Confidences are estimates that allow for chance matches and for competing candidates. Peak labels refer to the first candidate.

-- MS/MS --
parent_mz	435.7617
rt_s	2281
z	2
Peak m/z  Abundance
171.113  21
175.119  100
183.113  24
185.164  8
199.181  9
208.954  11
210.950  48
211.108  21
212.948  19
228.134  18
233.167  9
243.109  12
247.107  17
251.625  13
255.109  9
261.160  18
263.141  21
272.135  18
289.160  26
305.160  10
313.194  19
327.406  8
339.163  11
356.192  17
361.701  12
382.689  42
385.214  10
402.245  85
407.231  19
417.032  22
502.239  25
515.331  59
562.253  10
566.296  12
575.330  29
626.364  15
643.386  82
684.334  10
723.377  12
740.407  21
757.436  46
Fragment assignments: y1 = 175.12, y2 = 289.16, y3 = 402.25, y4 = 515.33, y5 = 643.39, y6 = 757.44, b2 = 228.13, b3 = 356.19, y2-NH3 = 272.14, y3-NH3 = 385.21, y5-NH3 = 626.36, y6-NH3 = 740.41, b2-NH3 = 211.11, b3-NH3 = 339.16, internal-NQ = 243.11
Likeliest peptide: LNQIINR [high, 99%]
Monoisotopic mass: 869.5083 Da
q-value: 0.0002
From protein: DUF507 family protein (aq_1752, O67633)
Position in protein: 99-105
Species: Aquifex aeolicus
Observed mass: 869.509 Da
Residues whose order the peaks leave open: none

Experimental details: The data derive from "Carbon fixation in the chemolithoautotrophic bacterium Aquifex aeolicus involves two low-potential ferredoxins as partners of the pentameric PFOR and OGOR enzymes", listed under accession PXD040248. This sample is of Aquifex aeolicus origin. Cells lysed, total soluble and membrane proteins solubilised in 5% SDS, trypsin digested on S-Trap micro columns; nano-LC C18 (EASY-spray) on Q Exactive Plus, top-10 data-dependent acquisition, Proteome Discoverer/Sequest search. Protein digestion was performed with trypsin. Fragmentation mode: HCD.